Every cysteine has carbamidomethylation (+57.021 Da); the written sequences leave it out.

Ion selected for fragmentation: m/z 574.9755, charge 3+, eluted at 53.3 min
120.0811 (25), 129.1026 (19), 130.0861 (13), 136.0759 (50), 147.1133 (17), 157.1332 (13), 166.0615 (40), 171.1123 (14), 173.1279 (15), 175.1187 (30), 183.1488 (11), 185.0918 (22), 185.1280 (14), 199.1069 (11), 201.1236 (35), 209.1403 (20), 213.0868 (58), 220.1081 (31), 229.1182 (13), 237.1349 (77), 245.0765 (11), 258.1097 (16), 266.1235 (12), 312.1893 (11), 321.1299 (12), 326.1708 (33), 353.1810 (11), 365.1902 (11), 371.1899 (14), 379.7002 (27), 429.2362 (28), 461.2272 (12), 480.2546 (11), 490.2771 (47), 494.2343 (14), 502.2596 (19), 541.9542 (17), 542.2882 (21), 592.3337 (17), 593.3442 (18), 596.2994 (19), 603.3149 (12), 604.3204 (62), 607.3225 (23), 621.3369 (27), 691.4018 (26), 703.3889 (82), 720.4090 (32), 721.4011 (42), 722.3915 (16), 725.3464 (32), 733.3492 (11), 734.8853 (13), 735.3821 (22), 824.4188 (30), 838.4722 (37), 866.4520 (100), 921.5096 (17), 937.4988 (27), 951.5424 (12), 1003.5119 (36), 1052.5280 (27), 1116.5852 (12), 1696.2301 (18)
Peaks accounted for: y1 175.12; y4 490.28; y5 604.32; y6 703.39; y7 866.45; y8 1003.51; y8^2 502.26; y9 1116.59; y13^3 541.95; b2 237.13; b3 365.19; b4 494.23; b5 607.32; b6 720.41; b7^2 429.24; y12-H2O^2 734.89; y12-NH3^2 735.38; a2 209.14; QE internal 258.11; HQ internal 266.12; QEI-H2O internal 353.18; QEI internal 371.19; imm F 120.08; imm Y 136.08; y13^3+i 542.29
What it could be:
  VHQEILHYVNPFAR (99%)
Formula: C80H119N23O20
Mass error: +2.6 ppm
Intensity explained: 49%
Backbone bonds with an ion: 11 of 13
Protein match: LD35843p (Dmel\CG8187, Q7K1W5)
Residues: 37-50
Protein's organism: Drosophila melanogaster
Precursor neutral mass: 1721.905 Da

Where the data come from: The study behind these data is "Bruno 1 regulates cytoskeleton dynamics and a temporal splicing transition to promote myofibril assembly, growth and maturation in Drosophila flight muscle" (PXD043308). The biological source of the sample is Drosophila melanogaster. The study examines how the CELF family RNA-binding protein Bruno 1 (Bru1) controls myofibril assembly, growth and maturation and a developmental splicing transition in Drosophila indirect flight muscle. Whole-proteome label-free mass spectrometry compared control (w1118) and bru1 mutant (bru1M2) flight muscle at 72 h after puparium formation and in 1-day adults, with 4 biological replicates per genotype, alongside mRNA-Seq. Sample details: material: flight muscle. Proteolysis was carried out with trypsin. MS instrument: Q Exactive HF | fragmentation: HCD.